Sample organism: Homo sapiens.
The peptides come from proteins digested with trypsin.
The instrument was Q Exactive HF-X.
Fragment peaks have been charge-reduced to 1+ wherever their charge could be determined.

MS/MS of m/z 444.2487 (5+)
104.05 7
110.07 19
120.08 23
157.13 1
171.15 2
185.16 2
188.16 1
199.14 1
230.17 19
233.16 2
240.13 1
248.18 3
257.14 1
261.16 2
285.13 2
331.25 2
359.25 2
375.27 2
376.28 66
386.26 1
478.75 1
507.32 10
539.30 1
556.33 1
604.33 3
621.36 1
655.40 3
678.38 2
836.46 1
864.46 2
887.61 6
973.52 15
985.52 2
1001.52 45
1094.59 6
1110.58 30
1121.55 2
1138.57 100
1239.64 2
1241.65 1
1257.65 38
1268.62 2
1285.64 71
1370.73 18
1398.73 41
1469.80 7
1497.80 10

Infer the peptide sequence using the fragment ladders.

From precursor m/z 444.2487 and charge 5+, the neutral mass comes to 2216.207 Da.

y ladder (C-terminus first), start = water + proton (19.018):
y1 376.28: +357.26 = K(+229.16)
y2 507.32: +131.04 = M
y3 621.36: +114.04 = N
Remaining mass between the last y ion and MH+: 1595.85 = a gap (residues unknown)

Stepping through the b ions from the N-terminus, beginning from a proton (1.007):
b(n) 678.38: +677.37 = a gap (residues unknown)
b(n) 864.46: +186.08 = W
b(n) 1001.52: +137.06 = H
b(n) 1138.57: +137.05 = H
b(n) 1285.64: +147.07 = F
b(n) 1398.73: +113.09 = L/I
b(n) 1497.80: +99.07 = V

b 1497.80 plus y 621.36 differs from the neutral mass plus two protons by 99.06 = V

From these steps alone: [677.37 Da]WHHFLVVNMK[TMT6plex]. L is written for L/I.

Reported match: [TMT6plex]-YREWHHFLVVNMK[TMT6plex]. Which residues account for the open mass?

- [TMT6plex]-YRE: calculated 677.370, observed 677.37
Its calculated mass is 2216.208 Da, and the precursor gives 2216.207.

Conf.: near certain, 99%
Labelled peaks: imm M = 104.05, imm H = 110.07, imm F = 120.08, internal-VV-CO = 171.15, internal-VV = 199.14, intact tag = 230.17, internal-FL-CO = 233.16, internal-HF-CO = 257.14, internal-FL = 261.16, internal-HF = 285.13, y1-NH3 = 359.25, y1 = 376.28, y2 = 507.32, y3-NH3 = 604.33, y3 = 621.36, b3 = 678.38, a4 = 836.46, b4 = 864.46, a5 = 973.52, b5 = 1001.52, a6 = 1110.58, b6-NH3 = 1121.55, b6 = 1138.57, a7 = 1257.65, b7-NH3 = 1268.62, b7 = 1285.64, a8 = 1370.73, b8 = 1398.73, a9 = 1469.80, b9 = 1497.80